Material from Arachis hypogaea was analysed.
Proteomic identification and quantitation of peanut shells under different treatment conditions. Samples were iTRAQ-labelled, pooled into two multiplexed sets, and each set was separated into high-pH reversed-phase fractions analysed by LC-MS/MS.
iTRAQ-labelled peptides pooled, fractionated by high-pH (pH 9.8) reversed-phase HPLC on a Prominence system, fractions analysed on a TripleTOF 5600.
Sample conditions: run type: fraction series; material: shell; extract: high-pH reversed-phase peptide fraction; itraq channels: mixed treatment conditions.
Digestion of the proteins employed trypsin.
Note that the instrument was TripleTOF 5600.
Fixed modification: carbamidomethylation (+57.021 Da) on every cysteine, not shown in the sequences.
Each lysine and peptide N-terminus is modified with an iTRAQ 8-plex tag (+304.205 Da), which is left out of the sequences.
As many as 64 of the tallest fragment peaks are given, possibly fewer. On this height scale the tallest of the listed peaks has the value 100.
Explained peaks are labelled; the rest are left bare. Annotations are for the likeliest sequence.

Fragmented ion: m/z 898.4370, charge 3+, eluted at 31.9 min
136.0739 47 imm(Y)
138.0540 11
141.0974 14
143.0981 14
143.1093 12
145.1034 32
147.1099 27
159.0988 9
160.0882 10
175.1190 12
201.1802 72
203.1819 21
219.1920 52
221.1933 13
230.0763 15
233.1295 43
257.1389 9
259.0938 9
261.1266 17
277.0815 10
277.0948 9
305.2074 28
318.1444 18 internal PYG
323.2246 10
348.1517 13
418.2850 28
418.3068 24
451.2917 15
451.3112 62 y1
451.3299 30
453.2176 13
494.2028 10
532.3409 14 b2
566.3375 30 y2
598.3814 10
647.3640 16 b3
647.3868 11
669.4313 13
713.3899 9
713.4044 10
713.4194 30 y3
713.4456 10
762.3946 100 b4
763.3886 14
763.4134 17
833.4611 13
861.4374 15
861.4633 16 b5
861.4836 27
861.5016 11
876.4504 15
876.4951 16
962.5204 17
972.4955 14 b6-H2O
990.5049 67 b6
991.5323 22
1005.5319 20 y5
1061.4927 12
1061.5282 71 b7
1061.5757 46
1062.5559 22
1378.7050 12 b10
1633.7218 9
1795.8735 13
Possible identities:
  INDDVEAPYGYM[Oxidation]EYFDK: 50%
  LNDDVEAPYGYM[Oxidation]EYFDK: 50%
Neutral mass: 2692.289 Da